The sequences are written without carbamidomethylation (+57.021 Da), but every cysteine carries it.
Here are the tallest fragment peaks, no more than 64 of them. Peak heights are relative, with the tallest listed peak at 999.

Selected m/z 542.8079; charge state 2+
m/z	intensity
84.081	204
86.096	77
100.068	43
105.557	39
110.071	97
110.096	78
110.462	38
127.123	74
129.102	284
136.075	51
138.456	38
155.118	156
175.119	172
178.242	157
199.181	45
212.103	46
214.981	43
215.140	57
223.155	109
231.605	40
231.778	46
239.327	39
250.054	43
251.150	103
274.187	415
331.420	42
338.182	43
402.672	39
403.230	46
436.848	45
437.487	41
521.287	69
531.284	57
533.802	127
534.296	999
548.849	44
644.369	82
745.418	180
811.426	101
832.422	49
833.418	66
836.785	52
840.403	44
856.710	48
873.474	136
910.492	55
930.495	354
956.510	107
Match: (+26)-KGQTLQEVR, 90%
PTMs: an acetaldehyde adduct on the N-terminus | Calculated mass: 1083.6037 Da | Explained intensity: 62% | Precursor neutral mass: 1083.601 Da | Stretches of unproven order: none
What each peak is:
precursor-17(2+)	534.30
y_2	274.19
y_8	930.50
imm(K-17)	84.08
y_6	745.42
y_1	175.12
b_1	155.12
y_7	873.47
precursor-18(2+)	533.80
b_7	811.43
y_5	644.37
imm(L/I)	86.10
a_1	127.12
y_4	531.28
int TL	215.14
b_8	910.49
y_3	403.23

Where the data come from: This one is from Prevotella intermedia ATCC 25611 = DSM 20706. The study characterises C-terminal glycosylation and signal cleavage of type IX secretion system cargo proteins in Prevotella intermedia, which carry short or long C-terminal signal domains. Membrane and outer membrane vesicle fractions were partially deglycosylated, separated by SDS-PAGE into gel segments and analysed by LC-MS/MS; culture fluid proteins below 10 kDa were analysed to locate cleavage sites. Sample conditions: strain: ATCC 25611; medium: brain-heart infusion and tryptic soy broth with hemin, vitamin K and cysteine; time: 24 h growth. Enzyme used for proteolysis: trypsin. Instrument: Orbitrap Fusion Lumos, HCD.